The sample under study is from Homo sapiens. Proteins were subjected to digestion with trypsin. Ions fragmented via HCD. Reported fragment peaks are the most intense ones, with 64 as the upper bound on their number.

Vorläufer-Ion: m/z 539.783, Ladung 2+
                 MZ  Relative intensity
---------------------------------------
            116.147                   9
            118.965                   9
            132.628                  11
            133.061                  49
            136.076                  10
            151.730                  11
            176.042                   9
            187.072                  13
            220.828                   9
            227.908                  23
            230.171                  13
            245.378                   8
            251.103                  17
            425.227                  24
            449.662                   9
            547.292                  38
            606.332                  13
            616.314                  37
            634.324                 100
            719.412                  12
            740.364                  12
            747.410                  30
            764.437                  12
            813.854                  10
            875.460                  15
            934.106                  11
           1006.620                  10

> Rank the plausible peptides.
#1 (+229.16)-STESLQAN | 0.99

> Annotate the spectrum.
y1+	133.061
b3+	547.292
b4+	634.324
b5+	747.410
b6+	875.460
y2-NH3+	187.072
b4-H2O+	616.314
a4+	606.332
a5+	719.412
intact tag	230.171

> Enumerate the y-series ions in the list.
y1.

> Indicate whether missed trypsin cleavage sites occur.
Missed sites: 0.

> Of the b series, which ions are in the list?
b3, b4, b5 and b6.

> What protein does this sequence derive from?
Large ribosomal subunit protein eL13 (RPL13, P26373), residues 106 to 113.